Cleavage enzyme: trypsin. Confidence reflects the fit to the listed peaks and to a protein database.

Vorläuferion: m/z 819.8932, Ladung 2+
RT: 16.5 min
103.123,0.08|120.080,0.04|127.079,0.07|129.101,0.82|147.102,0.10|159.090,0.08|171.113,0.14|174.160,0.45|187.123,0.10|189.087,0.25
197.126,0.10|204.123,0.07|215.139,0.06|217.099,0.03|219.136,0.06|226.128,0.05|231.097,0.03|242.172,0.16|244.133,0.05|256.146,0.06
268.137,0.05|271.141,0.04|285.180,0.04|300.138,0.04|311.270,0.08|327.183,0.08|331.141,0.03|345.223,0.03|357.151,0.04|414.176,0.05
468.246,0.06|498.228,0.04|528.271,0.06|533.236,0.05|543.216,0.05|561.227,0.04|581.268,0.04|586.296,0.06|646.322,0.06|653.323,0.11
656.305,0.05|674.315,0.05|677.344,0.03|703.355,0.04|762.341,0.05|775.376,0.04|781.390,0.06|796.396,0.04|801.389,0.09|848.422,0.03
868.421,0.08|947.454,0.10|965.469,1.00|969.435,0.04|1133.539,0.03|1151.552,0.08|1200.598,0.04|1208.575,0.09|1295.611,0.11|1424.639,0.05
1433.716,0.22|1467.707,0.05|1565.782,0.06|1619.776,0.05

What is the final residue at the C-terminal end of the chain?
Lysine [K].

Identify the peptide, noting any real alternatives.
{"ITESGWPSQGQTYGK": "99%"}

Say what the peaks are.
y9 = 965.469, y1-H2O = 129.101, y12 = 1295.611, y6 = 653.323, y9-H2O = 947.454, b2-H2O = 197.126, y11 = 1208.575, y8 = 868.421, W immonium = 159.090, y10 = 1151.552, a6 = 646.322, y4 = 468.246, b2 = 215.139, y7 = 781.390, y13 = 1424.639, b6-H2O = 656.305, b6 = 674.315, internal-PSQGQ = 498.228, b9-NH3 = 969.435, internal-SGW = 331.141, y10-H2O = 1133.539

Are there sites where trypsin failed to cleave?
None were missed.

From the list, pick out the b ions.
b2 and b6.